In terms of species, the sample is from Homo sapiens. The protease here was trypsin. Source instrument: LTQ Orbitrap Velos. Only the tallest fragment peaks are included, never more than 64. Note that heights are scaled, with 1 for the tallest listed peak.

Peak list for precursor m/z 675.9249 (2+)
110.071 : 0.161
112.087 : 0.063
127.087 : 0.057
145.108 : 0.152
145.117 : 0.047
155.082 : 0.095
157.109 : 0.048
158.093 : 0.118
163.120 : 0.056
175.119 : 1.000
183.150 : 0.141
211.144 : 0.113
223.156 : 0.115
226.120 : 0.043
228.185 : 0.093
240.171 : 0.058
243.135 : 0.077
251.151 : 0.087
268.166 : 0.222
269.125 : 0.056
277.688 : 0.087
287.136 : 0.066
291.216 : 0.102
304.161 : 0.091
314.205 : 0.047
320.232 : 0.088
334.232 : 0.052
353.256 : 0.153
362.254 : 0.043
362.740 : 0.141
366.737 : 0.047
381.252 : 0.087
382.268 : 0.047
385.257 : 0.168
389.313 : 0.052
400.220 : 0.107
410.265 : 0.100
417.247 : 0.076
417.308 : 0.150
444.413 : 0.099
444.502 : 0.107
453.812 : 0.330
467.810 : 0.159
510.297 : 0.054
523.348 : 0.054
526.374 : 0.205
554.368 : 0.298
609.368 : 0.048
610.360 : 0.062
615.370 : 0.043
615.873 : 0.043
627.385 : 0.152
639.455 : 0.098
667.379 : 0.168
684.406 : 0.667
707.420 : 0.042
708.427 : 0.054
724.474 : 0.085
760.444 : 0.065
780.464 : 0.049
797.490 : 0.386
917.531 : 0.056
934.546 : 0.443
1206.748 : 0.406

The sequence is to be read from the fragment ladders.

Precursor neutral mass is 1349.835 Da (m/z 675.9249, charge state 2+).

From a start of water plus a proton (19.018), the y ions read from the C-terminal end:
y1 175.119: +156.101 = R
y2 304.161: +129.042 = E
y3 417.247: +113.086 = L/I
y5 627.385: +210.138 = tentatively L/I + P, order unknown
y6 684.406: +57.021 = G
y7 797.490: +113.084 = L/I
y8 934.546: +137.056 = H
From the final y ion to the whole peptide (MH+): 416.30 = K(+144.10) with the terminal +144.10

b ions in order from the N-terminus, measured from a proton (1.007):
b1 417.308: +416.301 = K(+144.10) with the terminal +144.10
b2 554.368: +137.060 = H
b4 724.474: +170.106 = tentatively A + V, or G + L/I, order unknown

What the steps support is [iTRAQ4plex]-K[iTRAQ4plex]HLG[gap 210.138]LER; they leave the rest open. Each L may be isoleucine.

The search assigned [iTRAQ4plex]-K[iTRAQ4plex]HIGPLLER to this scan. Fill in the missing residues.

210.138 = PL (calculated 210.137)
Total: 1349.839 Da calculated, 1349.835 Da from the precursor.

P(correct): 0.99
Fragment ions:
mz,ion
175.119,y1
304.161,y2
417.247,y3
627.385,y5
684.406,y6
797.490,y7
934.546,y8
417.308,b1
554.368,b2
724.474,b4
362.740,b4 2+
467.810,b6 2+
157.109,y1-H2O
158.093,y1-NH3
287.136,y2-NH3
400.220,y3-NH3
609.368,y5-H2O
610.360,y5-NH3
667.379,y6-NH3
780.464,y7-NH3
917.531,y8-NH3
389.313,a1
526.374,a2
639.455,a3
127.087,internal GP-CO
155.082,internal GP
183.150,internal PL-CO
211.144,internal PL
223.156,internal HI-CO
243.135,internal LE
251.151,internal HI
268.166,internal IGP
381.252,internal IGPL
110.071,imm. H
112.087,imm. R-NH3
145.108,tag ion